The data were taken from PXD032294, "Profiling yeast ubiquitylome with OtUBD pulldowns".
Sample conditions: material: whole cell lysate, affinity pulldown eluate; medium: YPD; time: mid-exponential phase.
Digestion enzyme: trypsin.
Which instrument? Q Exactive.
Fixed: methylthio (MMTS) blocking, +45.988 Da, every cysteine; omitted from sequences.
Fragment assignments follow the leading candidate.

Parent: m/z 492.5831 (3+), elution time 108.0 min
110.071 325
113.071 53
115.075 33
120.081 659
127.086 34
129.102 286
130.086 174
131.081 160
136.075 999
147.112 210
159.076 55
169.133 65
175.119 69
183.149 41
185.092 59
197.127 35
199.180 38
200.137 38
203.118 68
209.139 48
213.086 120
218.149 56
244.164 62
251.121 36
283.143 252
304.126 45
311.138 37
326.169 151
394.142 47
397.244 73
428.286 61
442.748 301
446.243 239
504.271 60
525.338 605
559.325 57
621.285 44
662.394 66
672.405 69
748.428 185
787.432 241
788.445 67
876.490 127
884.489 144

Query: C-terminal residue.
That is lysine (K).

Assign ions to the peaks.
| m/z | ion |
|---|---|
| 110.071 | H immonium |
| 120.081 | F immonium |
| 129.102 | y1-H2O |
| 130.086 | y1-NH3 |
| 131.081 | a2 |
| 136.075 | Y immonium |
| 147.112 | y1 |
| 159.076 | b2 |
| 200.137 | y2-H2O |
| 218.149 | y2 |
| 283.143 | YF-CO internal |
| 304.126 | b3-H2O |
| 311.138 | YF internal |
| 394.142 | FMD internal |
| 428.286 | y4 |
| 504.271 | y9++ |
| 525.338 | y5 |
| 662.394 | y6 |
| 876.490 | y8 |

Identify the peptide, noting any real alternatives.
GTYFMDVHPPLAK
Match probability: 99%

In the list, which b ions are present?
b2.

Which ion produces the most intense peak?
m/z 136.075 corresponds to Y immonium, i.e. the immonium ion of tyrosine.

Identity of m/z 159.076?
m/z 159.076 is b2: the first 2 residues (GT), charge 1+.

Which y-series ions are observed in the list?
y1, y2, y4, y5, y6, y8 and y9.